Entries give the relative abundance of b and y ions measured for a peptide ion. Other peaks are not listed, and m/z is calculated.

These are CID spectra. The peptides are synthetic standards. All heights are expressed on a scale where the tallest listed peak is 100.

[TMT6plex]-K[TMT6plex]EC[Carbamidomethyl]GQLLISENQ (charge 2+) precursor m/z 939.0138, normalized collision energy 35
477.19 : 3 = y4
587.43 : 40 = b1
590.28 : 2 = y5
644.38 : 100 = b7 2+
700.92 : 61 = b8 2+
703.36 : 2 = y6
716.47 : 7 = b2
744.44 : 22 = b9 2+
808.96 : 33 = b10 2+
816.45 : 1 = y7
865.98 : 84 = b11 2+
876.50 : 3 = b3
1061.58 : 12 = b5
1174.67 : 18 = b6
1287.75 : 26 = b7
1400.83 : 29 = b8
1487.87 : 3 = b9
1616.91 : 4 = b10

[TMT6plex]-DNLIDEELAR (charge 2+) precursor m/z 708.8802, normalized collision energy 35
246.16 : 1 = y2
345.20 : 14 = b1
359.24 : 15 = y3
459.24 : 9 = b2
488.28 : 21 = y4
572.32 : 17 = b3
617.33 : 97 = y5
685.41 : 24 = b4
732.35 : 10 = y6
800.44 : 100 = b5
845.44 : 10 = y7
929.48 : 20 = b6
958.52 : 7 = y8
1058.52 : 30 = b7
1072.56 : 18 = y9
1171.60 : 11 = b8
1242.64 : 12 = b9

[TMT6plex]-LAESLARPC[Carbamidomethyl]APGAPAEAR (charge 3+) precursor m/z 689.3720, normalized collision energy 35
246.16 : 20 = y2
343.25 : 6 = b1
414.29 : 5 = b2
485.80 : 12 = b7 2+
543.29 : 14 = y5
548.76 : 1 = y11 2+
614.33 : 3 = y6
630.37 : 5 = b4
649.86 : 8 = b10 2+
662.33 : 10 = y13 2+
671.35 : 4 = y7
698.38 : 1 = b11 2+
718.88 : 2 = y14 2+
726.90 : 7 = b12 2+
743.45 : 5 = b5
762.41 : 48 = b13 2+
768.40 : 16 = y8
810.94 : 3 = b14 2+
814.49 : 6 = b6
826.91 : 4 = y16 2+
839.44 : 4 = y9
846.46 : 18 = b15 2+
862.43 : 23 = y17 2+
910.98 : 100 = b16 2+
946.50 : 9 = b17 2+
970.59 : 3 = b7
999.47 : 1 = y10
1096.52 : 12 = y11
1298.71 : 2 = b10
1523.77 : 1 = y15

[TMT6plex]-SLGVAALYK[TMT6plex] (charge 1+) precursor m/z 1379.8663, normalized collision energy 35
430.29 : 5 = b2
487.31 : 18 = b3
539.34 : 31 = y2
586.38 : 32 = b4
652.42 : 22 = y3
657.41 : 50 = b5
723.46 : 27 = y4
728.45 : 90 = b6
794.50 : 31 = y5
841.53 : 100 = b7
893.57 : 6 = y6
950.59 : 31 = y7
1004.60 : 66 = b8
1063.67 : 29 = y8

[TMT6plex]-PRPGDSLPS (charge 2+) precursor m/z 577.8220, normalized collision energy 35
203.10 : 43 = y2
316.19 : 1 = y3
327.22 : 1 = b1
376.72 : 86 = b5 2+
403.22 : 2 = y4
420.23 : 23 = b6 2+
476.77 : 92 = b7 2+
483.32 : 9 = b2
525.30 : 62 = b8 2+
672.32 : 6 = y7
752.43 : 14 = b5
839.46 : 9 = b6
952.54 : 100 = b7

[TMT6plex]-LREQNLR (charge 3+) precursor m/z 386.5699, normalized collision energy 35
175.12 : 47 = y1
201.63 : 5 = y3 2+
250.18 : 21 = b2 2+
265.66 : 2 = y4 2+
288.20 : 22 = y2
314.70 : 28 = b3 2+
330.18 : 7 = y5 2+
343.25 : 29 = b1
378.73 : 21 = b4 2+
402.25 : 29 = y3
408.23 : 9 = y6 2+
435.75 : 100 = b5 2+
492.30 : 55 = b6 2+
499.36 : 3 = b2
530.30 : 22 = y4
628.40 : 5 = b3
659.35 : 7 = y5
870.50 : 3 = b5

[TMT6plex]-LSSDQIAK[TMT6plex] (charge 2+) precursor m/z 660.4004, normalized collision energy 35
343.25 : 17 = b1
376.28 : 24 = y1
402.24 : 3 = y5 2+
430.29 : 10 = b2
447.31 : 33 = y2
489.28 : 2 = y7 2+
517.32 : 6 = b3
560.40 : 13 = y3
632.35 : 100 = b4
688.46 : 64 = y4
760.40 : 20 = b5
803.48 : 9 = y5
873.49 : 22 = b6
890.51 : 14 = y6
944.53 : 18 = b7
977.55 : 44 = y7

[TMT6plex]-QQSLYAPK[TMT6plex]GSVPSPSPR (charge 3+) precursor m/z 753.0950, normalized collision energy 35
272.17 : 2 = y2
320.67 : 1 = y6 2+
358.23 : 11 = b1
359.20 : 4 = y3
442.24 : 1 = y9 2+
456.26 : 4 = y4
486.29 : 10 = b2
543.29 : 2 = y5
573.32 : 10 = b3
620.86 : 2 = y10 2+
640.34 : 31 = y6
669.39 : 100 = y11 2+
686.40 : 21 = b4
687.91 : 18 = b8 2+
704.91 : 38 = y12 2+
716.42 : 19 = b9 2+
739.41 : 8 = y7
759.94 : 13 = b10 2+
786.44 : 22 = y13 2+
809.47 : 43 = b11 2+
826.44 : 4 = y8
842.98 : 8 = y14 2+
849.47 : 27 = b5
883.46 : 16 = y9
886.50 : 20 = y15 2+
901.51 : 23 = b13 2+
920.50 : 49 = b6
950.04 : 2 = b14 2+
950.53 : 47 = y16 2+
993.56 : 18 = b15 2+
1017.56 : 3 = b7
1042.08 : 17 = b16 2+
1240.72 : 1 = y10
1337.77 : 8 = y11
1408.81 : 3 = y12
1617.94 : 1 = b11